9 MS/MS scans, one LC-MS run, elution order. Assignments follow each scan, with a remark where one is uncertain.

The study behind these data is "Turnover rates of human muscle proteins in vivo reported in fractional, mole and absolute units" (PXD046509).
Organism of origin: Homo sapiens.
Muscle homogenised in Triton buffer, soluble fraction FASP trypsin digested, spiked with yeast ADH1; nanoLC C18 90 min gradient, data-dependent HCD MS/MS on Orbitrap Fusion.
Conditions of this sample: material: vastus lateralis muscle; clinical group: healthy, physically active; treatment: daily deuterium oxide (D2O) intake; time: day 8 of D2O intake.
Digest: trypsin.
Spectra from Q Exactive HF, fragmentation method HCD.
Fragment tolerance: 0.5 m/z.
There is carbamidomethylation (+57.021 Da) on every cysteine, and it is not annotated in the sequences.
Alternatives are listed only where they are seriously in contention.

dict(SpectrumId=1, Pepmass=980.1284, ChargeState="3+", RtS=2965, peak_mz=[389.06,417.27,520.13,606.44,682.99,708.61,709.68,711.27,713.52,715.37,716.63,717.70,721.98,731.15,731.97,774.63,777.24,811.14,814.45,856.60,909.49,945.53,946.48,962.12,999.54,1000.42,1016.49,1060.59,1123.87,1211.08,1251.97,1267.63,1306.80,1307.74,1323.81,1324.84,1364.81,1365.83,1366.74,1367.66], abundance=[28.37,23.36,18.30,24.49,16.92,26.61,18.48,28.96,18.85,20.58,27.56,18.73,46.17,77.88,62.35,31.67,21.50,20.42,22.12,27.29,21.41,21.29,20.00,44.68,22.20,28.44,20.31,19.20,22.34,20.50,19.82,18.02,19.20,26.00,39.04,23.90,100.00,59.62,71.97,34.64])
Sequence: QNYLAEHCPPLHIPGSMSEVQELCK as its M+1 isotope (0.80)
Observed mass: 2937.363 Da (M+1 peak)
Peak identities: 389.06 [y6++], 1123.87 [y9], 1267.63 [y11], 1364.81 [y12], 682.99 [y12++], 856.60 [b7], 1016.49 [b8], 1323.81 [b11], 731.15 [b12++], 999.54 [b8-NH3], 1306.80 [b11-NH3], 1324.84 [b11 M+1], 1365.83 [y12 M+1]

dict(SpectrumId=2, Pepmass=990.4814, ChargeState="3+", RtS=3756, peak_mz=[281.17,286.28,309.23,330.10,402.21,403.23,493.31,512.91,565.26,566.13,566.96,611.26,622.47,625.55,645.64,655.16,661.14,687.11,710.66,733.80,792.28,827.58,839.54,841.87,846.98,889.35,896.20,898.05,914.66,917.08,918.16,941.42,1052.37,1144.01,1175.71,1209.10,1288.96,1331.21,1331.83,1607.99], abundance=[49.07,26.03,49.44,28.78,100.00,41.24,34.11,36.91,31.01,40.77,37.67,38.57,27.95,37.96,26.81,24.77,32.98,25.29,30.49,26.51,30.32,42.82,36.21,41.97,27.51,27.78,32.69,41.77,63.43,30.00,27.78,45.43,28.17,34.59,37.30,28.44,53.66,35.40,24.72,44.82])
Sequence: [Carbamyl]-AGHPFMWNQHLGYVLTCPSNLGTGLR (0.35)
Observed mass: 2968.422 Da
Peak identities: 914.66 [y9], 1175.71 [y11], 1288.96 [y12], 1607.99 [y15], 1144.01 [y20++], 1209.10 [y21++], 1331.21 [y23++], 309.23 [b3], 625.55 [b10++], 710.66 [b12++], 792.28 [b13++], 841.87 [b14++], 898.05 [b15++], 281.17 [a3]

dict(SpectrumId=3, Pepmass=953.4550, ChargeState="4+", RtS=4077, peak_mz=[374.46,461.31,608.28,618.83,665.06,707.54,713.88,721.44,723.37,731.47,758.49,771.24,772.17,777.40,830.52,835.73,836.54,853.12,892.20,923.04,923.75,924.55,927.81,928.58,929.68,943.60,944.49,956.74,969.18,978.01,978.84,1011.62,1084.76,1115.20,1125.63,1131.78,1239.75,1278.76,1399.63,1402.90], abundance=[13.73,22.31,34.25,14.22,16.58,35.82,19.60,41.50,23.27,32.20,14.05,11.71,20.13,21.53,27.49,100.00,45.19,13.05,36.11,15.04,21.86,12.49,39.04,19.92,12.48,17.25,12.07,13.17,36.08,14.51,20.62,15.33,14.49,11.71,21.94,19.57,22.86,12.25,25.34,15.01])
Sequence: N[Deamidated]DKPVRPGQYDGLVELATICALCNDSSLDFNEAK (0.55) or NDKPVRPGQ[Deamidated]YDGLVELATICALCNDSSLDFNEAK (0.20)
Observed mass: 3809.791 Da
Peak identities for the first candidate: 461.31 [y4], 608.28 [y5], 723.37 [y6], 836.54 [y7], 1125.63 [y10], 1239.75 [y11], 1399.63 [y12], 665.06 [b12++], 721.44 [b13++], 771.24 [b14++], 835.73 [b15++], 892.20 [b16++], 927.81 [b17++], 618.83 [b17+++], 978.01 [b18++], 969.18 [b18-H2O++]

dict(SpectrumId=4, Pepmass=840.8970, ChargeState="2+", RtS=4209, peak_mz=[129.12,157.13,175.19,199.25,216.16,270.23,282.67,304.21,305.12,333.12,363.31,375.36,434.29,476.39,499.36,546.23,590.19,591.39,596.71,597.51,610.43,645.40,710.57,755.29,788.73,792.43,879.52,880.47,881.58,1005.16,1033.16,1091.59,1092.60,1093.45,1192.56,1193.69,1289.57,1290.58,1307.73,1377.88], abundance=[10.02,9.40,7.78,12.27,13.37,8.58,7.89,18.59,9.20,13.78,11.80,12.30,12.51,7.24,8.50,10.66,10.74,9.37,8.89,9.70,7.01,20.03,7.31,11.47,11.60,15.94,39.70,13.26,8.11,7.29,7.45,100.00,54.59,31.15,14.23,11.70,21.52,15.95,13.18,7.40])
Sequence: [Carbamyl]-IFANTPDSGCVLGMR (0.85)
Calculated mass: 1679.7760 Da
Matched intensity: 62%
Observed mass: 1679.779 Da
Residues whose order the peaks leave open: P6-D7, G9-V11, G13-M14
Peak identities: 175.19 [y1], 363.31 [y3], 476.39 [y4], 792.43 [y7], 879.52 [y8], 1091.59 [y10], 546.23 [y10++], 1192.56 [y11], 596.71 [y11++], 1377.88 [y13], 157.13 [b1], 304.21 [b2], 375.36 [b3], 1289.57 [y12-NH3], 129.12 [a1], 880.47 [y8 M+1], 1092.60 [y10 M+1], 1193.69 [y11 M+1], 1290.58 [y12-NH3 M+1]

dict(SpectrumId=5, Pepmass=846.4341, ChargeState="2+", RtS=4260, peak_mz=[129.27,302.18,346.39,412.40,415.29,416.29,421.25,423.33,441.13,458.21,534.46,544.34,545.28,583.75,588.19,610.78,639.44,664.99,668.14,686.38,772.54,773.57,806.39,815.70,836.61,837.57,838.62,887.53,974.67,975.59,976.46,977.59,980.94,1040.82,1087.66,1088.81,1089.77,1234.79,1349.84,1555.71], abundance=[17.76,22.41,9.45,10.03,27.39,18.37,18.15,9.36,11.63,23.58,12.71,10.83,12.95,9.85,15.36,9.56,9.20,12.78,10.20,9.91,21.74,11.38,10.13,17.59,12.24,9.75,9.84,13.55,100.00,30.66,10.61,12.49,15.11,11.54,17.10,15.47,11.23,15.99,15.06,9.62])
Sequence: [Carbamyl]-IGEDFISDLDQLRK (0.60)
Observed mass: 1690.854 Da
Peak identities: 772.54 [y6], 887.53 [y7], 974.67 [y8], 1087.66 [y9], 1234.79 [y10], 1349.84 [y11], 458.21 [b4], 129.27 [a1 or y1-H2O], 544.34 [y4 or y9++], 773.57 [y6 M+1], 975.59 [y8 M+1]

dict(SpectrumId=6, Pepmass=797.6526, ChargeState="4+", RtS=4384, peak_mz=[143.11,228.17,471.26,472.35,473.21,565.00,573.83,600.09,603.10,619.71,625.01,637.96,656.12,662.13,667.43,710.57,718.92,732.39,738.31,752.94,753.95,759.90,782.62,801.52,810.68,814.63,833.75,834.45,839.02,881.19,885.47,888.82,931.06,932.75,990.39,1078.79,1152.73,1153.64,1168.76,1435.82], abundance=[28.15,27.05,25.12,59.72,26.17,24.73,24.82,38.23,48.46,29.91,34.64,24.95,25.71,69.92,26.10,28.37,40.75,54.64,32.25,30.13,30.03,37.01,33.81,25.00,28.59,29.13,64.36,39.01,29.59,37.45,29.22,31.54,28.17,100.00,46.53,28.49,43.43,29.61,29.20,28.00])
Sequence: LAASEAATAISHQAIQILGGMGYVTEMPAER as its M+1 isotope (0.85)
Calculated mass: 3185.5849 Da
Matched intensity: 44%
Observed mass: 3186.581 Da (M+1 peak)
Residues whose order the peaks leave open: L1-A9, I10-A14, L18-M21, G22-V24, M27-R31
Peak identities: 603.10 [y5], 732.39 [y6], 833.75 [y7], 1152.73 [y10], 801.52 [y22+++], 662.13 [b14++], 1435.82 [b15], 782.62 [b16++], 839.02 [b17++], 1168.76 [b24-H2O++], 228.17 [a3], 472.35 [y4 or b5], 932.75 [y8 or y17++], 1153.64 [y10 M+1]

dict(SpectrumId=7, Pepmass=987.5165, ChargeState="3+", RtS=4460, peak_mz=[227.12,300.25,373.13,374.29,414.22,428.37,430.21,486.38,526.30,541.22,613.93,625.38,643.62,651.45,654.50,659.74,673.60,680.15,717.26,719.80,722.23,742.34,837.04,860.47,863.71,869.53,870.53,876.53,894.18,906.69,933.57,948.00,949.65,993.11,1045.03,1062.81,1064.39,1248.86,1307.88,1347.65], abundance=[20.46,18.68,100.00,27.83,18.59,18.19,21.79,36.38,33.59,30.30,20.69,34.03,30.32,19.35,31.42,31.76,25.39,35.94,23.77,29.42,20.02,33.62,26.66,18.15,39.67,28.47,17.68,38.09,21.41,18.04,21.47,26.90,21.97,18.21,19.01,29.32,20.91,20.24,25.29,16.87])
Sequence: not identified
Observed mass: 2959.528 Da

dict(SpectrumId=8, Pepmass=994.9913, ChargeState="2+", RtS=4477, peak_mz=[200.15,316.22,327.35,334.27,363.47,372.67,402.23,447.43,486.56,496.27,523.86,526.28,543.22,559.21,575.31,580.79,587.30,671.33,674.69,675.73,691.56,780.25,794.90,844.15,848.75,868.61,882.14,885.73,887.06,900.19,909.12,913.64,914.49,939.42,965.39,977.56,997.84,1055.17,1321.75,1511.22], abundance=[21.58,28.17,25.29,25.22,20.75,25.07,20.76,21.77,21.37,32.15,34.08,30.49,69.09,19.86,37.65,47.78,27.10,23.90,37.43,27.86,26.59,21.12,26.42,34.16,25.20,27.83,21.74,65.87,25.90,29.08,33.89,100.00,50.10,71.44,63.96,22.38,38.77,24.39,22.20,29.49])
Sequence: unidentified
Observed mass: 1987.968 Da

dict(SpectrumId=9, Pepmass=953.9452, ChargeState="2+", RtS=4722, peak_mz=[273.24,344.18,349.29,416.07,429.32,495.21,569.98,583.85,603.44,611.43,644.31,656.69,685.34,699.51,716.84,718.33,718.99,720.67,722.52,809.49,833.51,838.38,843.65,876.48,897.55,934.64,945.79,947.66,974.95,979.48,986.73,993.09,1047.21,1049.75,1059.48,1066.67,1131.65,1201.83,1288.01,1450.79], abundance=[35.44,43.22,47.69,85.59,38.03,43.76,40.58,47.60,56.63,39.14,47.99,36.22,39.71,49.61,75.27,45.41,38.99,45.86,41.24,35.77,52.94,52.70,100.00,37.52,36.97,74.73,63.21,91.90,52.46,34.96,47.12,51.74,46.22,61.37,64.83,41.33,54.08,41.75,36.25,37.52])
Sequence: [Carbamyl]-NDALEMVEETTWQGLK (0.30)
Observed mass: 1905.876 Da
Peak identities: 833.51 [y7], 1450.79 [y12], 273.24 [b2], 344.18 [b3]